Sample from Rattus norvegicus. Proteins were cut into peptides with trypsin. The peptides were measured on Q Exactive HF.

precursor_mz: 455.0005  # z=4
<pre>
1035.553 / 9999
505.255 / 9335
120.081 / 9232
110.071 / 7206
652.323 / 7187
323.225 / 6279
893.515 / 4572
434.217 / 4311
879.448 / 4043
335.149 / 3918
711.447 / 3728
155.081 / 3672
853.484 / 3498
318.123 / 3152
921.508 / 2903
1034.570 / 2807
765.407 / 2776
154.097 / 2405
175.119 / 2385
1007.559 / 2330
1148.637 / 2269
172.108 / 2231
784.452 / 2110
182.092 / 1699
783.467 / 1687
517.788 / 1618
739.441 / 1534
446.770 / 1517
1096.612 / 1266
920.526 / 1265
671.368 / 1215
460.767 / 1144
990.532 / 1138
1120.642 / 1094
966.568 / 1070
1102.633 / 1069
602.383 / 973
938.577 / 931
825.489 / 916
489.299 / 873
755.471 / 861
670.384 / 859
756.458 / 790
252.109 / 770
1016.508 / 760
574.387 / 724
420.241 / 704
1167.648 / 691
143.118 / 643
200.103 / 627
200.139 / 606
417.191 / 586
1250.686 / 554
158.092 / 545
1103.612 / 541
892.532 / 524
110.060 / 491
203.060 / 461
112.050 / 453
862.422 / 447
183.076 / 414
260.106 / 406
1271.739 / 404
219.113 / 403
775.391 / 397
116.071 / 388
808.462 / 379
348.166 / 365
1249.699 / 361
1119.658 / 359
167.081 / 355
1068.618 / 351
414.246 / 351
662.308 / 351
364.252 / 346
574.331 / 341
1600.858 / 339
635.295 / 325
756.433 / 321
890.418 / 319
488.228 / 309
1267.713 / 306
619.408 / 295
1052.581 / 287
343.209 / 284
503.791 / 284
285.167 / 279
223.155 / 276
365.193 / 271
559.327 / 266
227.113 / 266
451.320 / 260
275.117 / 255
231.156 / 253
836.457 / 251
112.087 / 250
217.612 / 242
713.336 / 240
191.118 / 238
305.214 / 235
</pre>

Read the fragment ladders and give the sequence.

Neutral mass 1815.973 Da (precursor m/z 455.0005, 4+).

Reading from the C-terminal end, the y series starts at water plus a proton (19.018):
y1 175.119: +156.101 = R
y2 335.149: +160.030 = C(+57.02)
y3 434.217: +99.068 = V
y4 505.255: +71.038 = A
y5 652.323: +147.068 = F
y6 765.407: +113.084 = L/I
y7 879.448: +114.041 = N
y8 1016.508: +137.060 = H
What remains between the final y ion and the whole peptide (MH+)? 800.47 = an unresolved gap

What the steps support is [gap 800.47]HNLFAVC(cam)R; they leave the rest open. L stands for leucine or isoleucine, which have the same mass.

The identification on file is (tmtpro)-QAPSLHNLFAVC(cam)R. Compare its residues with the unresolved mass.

The gap of 800.47 is (tmtpro)-QAPSL, calculated 800.472.
Total: 1815.974 Da calculated, 1815.973 Da from the precursor.

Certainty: secure, 99%
Interpreted peaks: 110.071 immonium H, 112.087 immonium R-NH3, 120.081 immonium F, 158.092 y1-NH3+, 175.119 y1+, 191.118 int. FA-CO, 217.612 y3++, 219.113 int. FA, 252.109 int. HN, 260.106 int. VC(cam), 305.214 tag ion, 318.123 y2-NH3+, 335.149 y2+, 365.193 int. LHN, 417.191 y3-NH3+, 434.217 y3+, 460.767 b6-H2O++, 488.228 y4-NH3+, 505.255 y4+, 517.788 b7-H2O++, 574.331 b8-H2O++, 635.295 y5-NH3+, 652.323 y5+, 670.384 b4-H2O+, 671.368 b4-NH3+, 765.407 y6+, 783.467 b5-H2O+, 784.452 b5-NH3+, 862.422 y7-NH3+, 879.448 y7+, 920.526 b6-H2O+, 921.508 b6-NH3+, 1016.508 y8+, 1034.570 b7-H2O+, 1035.553 b7-NH3+, 1052.581 b7+, 1148.637 b8-NH3+